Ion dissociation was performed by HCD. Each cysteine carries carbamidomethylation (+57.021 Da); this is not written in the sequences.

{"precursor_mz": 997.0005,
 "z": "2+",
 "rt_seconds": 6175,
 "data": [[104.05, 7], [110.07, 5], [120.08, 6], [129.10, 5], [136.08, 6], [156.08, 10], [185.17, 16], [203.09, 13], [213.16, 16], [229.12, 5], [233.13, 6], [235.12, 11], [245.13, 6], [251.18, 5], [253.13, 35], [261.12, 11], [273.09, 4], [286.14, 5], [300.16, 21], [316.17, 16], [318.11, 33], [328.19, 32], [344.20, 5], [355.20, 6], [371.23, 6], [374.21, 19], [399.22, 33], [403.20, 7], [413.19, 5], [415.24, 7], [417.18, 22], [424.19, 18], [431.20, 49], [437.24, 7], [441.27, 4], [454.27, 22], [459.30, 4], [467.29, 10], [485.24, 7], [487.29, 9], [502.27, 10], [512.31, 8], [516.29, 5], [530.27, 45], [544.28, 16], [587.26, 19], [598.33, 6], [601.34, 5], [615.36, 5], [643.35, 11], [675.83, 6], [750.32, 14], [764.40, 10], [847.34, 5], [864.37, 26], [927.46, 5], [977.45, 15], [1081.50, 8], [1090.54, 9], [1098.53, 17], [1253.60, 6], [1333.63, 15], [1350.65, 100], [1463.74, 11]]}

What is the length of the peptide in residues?
Length: 17 residues.

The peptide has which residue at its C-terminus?
Residue: histidine (H).

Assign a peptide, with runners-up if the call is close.
VLDAMLPYLINYYGNPH (confidence 0.99)

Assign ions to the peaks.
m/z 156.08: y1
m/z 253.13: y2
m/z 424.19: y4
m/z 587.26: y5
m/z 750.32: y6
m/z 864.37: y7
m/z 977.45: y8
m/z 1090.54: y9
m/z 1253.60: y10
m/z 1350.65: y11
m/z 675.83: y11^2
m/z 1463.74: y12
m/z 213.16: b2
m/z 328.19: b3
m/z 399.22: b4
m/z 530.27: b5
m/z 643.35: b6
m/z 235.12: y2-H2O
m/z 847.34: y7-NH3
m/z 1333.63: y11-NH3
m/z 185.17: a2
m/z 371.23: a4
m/z 502.27: a5
m/z 615.36: a6
m/z 203.09: AM internal
m/z 229.12: LD internal
m/z 233.13: PY-CO internal
m/z 245.13: ML internal
m/z 261.12: PY internal
m/z 300.16: LDA internal
m/z 316.17: AML internal
m/z 318.11: DAM internal
m/z 374.21: LPY internal
m/z 431.20: LDAM internal
m/z 487.29: LPYL internal
m/z 601.34: PYLIN internal
m/z 764.40: PYLINY internal
m/z 104.05: Imm-M
m/z 110.07: Imm-H
m/z 136.08: Imm-Y

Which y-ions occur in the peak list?
y1, y2, y4, y5, y6, y7, y8, y9, y10, y11 and y12.

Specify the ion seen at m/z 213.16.
m/z 213.16 corresponds to b2, i.e. the first 2 residues (VL), charge 1+.

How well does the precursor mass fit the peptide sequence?
Referenced to the computed m/z of 996.9980, the error is +2.5 ppm.